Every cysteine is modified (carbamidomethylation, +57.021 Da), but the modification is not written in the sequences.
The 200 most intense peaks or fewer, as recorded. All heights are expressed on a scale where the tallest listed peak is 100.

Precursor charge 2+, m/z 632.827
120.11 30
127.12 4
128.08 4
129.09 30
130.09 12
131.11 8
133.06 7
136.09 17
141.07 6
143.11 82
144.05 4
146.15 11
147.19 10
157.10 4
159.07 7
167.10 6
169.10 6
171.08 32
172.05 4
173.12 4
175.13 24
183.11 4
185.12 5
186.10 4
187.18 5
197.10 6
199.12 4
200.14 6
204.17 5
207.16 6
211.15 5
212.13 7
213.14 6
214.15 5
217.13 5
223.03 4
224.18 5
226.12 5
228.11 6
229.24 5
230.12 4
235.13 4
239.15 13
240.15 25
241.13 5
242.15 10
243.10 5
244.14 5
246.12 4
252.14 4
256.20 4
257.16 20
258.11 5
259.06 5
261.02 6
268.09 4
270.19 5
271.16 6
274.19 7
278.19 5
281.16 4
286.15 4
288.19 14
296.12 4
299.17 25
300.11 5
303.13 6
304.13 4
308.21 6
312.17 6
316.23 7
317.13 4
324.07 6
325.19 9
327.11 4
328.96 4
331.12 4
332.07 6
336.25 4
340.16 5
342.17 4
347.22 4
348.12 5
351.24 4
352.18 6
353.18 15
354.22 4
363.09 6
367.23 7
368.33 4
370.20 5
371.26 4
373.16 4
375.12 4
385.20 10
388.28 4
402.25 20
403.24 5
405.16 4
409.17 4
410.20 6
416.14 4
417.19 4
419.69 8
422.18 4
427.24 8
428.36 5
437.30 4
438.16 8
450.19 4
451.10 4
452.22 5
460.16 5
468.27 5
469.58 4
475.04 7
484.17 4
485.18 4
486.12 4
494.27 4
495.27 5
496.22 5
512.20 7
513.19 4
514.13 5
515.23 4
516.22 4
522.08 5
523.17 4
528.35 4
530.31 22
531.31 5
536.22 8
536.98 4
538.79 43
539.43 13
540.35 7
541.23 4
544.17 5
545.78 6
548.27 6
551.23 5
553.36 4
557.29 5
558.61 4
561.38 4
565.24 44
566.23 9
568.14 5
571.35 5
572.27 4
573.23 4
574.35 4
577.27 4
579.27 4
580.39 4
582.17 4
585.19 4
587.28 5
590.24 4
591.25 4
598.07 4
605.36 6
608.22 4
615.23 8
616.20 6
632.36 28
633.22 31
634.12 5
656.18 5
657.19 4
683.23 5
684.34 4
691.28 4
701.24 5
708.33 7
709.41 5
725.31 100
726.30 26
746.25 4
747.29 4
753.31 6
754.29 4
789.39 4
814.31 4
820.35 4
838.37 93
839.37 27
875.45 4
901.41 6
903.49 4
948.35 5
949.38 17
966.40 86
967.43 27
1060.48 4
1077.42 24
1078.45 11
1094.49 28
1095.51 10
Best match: GIQQLCYNIR
P(correct): 0.99
PTMs: only the fixed ones; Theoretical neutral mass: 1263.6394 Da; Explained intensity: 41%; Backbone bonds with an ion: 8 of 9
Explained peaks: 725.31 y(5)+, 838.37 y(6)+, 966.40 y(7)+, 143.11 a(2)+, 565.24 y(4)+, 171.08 b(2)+, 1094.49 y(8)+, 967.43 y(7)+ iso1, 839.37 y(6)+ iso1, 726.30 y(5)+ iso1, 299.17 b(3)+, 175.13 y(1)+, 1077.42 y(8)-NH3+, 402.25 y(3)+, 949.38 y(7)-NH3+ or a(8)+, 136.09 Imm-Y, 288.19 y(2)+, 1078.45 y(8)-NH3+ iso1, 385.20 y(3)-NH3+, 1095.51 y(8)+ iso1, 566.23 y(4)+ iso1, 419.69 y(6)++, 427.24 b(4)+, 410.20 b(4)-NH3+, 403.24 y(3)+ iso1, 281.16 b(3)-H2O+, 409.17 b(4)-H2O+

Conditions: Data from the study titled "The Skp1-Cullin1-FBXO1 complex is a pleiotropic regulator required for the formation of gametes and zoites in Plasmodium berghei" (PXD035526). The sample under study is from Plasmodium berghei anka. Conditions of this sample: strain: ANKA; extract: anti-HA co-immunoprecipitation. The fragment scans are low resolution (about ±0.5 m/z).